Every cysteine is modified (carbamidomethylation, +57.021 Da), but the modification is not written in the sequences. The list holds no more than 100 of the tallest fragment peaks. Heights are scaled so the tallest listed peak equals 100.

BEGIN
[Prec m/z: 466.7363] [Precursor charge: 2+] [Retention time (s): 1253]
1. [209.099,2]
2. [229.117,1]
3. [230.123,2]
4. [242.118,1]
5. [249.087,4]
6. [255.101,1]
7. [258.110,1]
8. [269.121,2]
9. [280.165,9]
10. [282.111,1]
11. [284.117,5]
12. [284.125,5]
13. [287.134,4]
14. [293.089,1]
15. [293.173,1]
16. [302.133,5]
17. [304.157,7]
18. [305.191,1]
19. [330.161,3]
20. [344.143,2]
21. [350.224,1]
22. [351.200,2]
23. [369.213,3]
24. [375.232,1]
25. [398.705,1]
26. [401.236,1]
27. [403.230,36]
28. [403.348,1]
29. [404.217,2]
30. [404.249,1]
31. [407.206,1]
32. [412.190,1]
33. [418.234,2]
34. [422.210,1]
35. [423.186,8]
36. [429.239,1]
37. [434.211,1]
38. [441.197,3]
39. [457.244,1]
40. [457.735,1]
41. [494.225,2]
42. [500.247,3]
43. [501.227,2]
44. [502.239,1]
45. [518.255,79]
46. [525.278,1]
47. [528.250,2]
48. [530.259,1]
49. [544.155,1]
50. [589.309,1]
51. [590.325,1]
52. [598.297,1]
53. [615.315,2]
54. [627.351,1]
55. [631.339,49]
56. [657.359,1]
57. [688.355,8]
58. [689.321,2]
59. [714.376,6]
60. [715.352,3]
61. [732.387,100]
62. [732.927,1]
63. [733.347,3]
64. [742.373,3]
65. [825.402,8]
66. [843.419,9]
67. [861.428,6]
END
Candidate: AETLDVER
P(correct): 0.99
Lower-ranked matches: none found
Theoretical neutral mass: 931.4611 Da | Cleavages seen: 6 of 7 | Protein match: Putative acyl-CoA synthetase CCNA_01223 (CCNA_01223, A0A0H3C605) | Location: 356-363 | Species: Caulobacter vibrioides | Precursor neutral mass: 931.458 Da
Fragment matches:
  229.117 internal LD
  284.125 b(3)-H2O
  287.134 y(2)-NH3
  302.133 b(3)
  304.157 y(2)
  344.143 internal DVE
  403.230 y(3)
  422.210 y(7)-H2O²⁺
  457.735 precursor-H2O²⁺
  500.247 y(4)-H2O
  501.227 y(4)-NH3
  518.255 y(4)
  631.339 y(5)
  714.376 y(6)-H2O
  715.352 y(6)-NH3
  732.387 y(6)
  843.419 y(7)-H2O
  861.428 y(7)

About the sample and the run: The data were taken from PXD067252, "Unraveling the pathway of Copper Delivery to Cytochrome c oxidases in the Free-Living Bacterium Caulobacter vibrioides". Derived from Caulobacter vibrioides NA1000. Conditions of this sample: strain: NA1000; material: whole cells. Cleavage enzyme: trypsin. Instrument used: timsTOF Pro.